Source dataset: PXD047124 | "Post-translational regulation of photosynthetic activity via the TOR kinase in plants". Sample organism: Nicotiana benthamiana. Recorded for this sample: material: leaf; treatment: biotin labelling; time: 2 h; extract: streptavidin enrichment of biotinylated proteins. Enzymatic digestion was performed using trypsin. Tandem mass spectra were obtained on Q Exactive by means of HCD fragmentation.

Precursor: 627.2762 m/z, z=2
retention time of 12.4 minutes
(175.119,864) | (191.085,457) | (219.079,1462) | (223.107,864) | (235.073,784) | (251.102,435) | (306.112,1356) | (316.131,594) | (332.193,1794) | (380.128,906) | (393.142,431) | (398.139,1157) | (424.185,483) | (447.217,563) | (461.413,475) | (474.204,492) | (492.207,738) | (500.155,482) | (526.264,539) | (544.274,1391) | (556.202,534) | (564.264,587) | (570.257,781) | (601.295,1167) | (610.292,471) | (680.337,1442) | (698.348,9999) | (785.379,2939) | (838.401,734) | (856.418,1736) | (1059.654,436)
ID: YSM(+15.99)ASPGPN(+0.98)GGAK (0.98)
Modified residues: oxidation on M3 and deamidation on N9; Theoretical neutral mass: 1252.5394 Da; Explained intensity: 81%; Observed mass: 1252.538 Da
Fragment assignments:
y8: 698.35
y9: 785.38
y4: 332.19
y10: 856.42
internal M(+15.99)A: 219.08
y6: 544.27
internal SM(+15.99)A: 306.11
y7: 601.30
b3: 398.14
b3-H2O: 380.13
a2: 223.11
internal SM(+15.99): 235.07
b5-CH4SO: 492.21
y10-H2O: 838.40
y5: 447.22
b5: 556.20
internal PGPN(+0.98)G: 424.19
internal M(+15.99)A-CO: 191.09
b2: 251.10
internal SM(+15.99)AS: 393.14